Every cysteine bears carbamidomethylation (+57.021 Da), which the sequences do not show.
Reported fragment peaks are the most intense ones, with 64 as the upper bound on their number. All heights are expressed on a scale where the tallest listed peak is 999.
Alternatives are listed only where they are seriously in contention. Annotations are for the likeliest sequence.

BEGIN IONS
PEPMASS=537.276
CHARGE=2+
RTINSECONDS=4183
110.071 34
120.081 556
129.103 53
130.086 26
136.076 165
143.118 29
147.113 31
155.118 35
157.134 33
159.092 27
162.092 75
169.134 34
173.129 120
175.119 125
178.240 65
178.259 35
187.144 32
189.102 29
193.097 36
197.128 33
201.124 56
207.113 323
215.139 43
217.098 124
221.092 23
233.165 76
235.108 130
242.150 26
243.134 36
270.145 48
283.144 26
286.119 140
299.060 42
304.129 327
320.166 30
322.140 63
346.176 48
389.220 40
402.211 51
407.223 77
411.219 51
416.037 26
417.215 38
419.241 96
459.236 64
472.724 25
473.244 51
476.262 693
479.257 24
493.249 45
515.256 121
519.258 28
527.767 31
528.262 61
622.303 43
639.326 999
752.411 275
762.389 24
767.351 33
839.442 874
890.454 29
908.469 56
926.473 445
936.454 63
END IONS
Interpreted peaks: y1 +R at 175.119; y3 +PF at 419.241; y4 +G at 476.262; y5 +Y at 639.326; y5++ at 320.166; y6 +L at 752.411; y7 +S at 839.442; y8 +S at 926.473; b2 +FS at 235.108; b3 +S at 322.140; y3-NH3 at 402.211; y4-NH3 at 459.236; y5-NH3 at 622.303; y7-H2O++ at 411.219; y8-H2O at 908.469; b2-H2O at 217.098; b3-H2O at 304.129; b4-H2O at 417.215; a2 at 207.113; int. SL-CO at 173.129; int. YG-CO at 193.097; int. SL at 201.124; int. YG at 221.092; F immonium at 120.081; Y immonium at 136.076
Proposed sequence: FSSLYGPFR (very high, 99%)
Cleavages seen: 7 of 8; Neutral mass: 1072.537 Da; Cleavage: one end was not made by the enzyme; Order not fixed by the main ion series: P7-F8

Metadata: organism=Moorella thermoacetica ATCC 39073. Conditions of this sample: strain: ATCC 39073. Digest: trypsin. Mass spectrometer Orbitrap Fusion Lumos, fragmentation HCD.